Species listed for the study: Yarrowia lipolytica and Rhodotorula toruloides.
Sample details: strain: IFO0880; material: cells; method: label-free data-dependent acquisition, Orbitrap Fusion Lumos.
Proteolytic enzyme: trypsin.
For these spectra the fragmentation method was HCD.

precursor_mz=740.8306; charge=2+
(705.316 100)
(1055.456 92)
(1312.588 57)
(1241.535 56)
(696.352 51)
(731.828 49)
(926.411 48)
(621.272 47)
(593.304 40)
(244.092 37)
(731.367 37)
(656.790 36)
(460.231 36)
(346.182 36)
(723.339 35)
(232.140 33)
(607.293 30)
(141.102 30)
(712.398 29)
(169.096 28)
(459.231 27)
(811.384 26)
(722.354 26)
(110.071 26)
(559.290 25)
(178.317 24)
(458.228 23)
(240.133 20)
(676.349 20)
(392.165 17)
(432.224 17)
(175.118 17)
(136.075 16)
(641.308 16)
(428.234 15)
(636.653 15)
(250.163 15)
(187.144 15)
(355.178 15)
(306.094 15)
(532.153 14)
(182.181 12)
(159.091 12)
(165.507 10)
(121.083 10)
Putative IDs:
1. APAWEDDHNVGGGR | 99%
Modifications: none | Chemical formula: C62H89N21O22 | Intensity explained: 59% | Order not fixed by the main ion series: N9-V10
Fragment ions: 110.071 = immonium H, 141.102 = a2, 159.091 = immonium W, 169.096 = b2, 175.118 = y1, 232.140 = y2, 240.133 = b3, 346.182 = y4, 355.178 = internal PAW, 559.290 = y6, 621.272 = y11++, 656.790 = y12++, 696.352 = y7, 705.316 = y13++, 731.828 = precursor-H2O++, 811.384 = y8, 926.411 = y9, 1055.456 = y10, 1241.535 = y11, 1312.588 = y12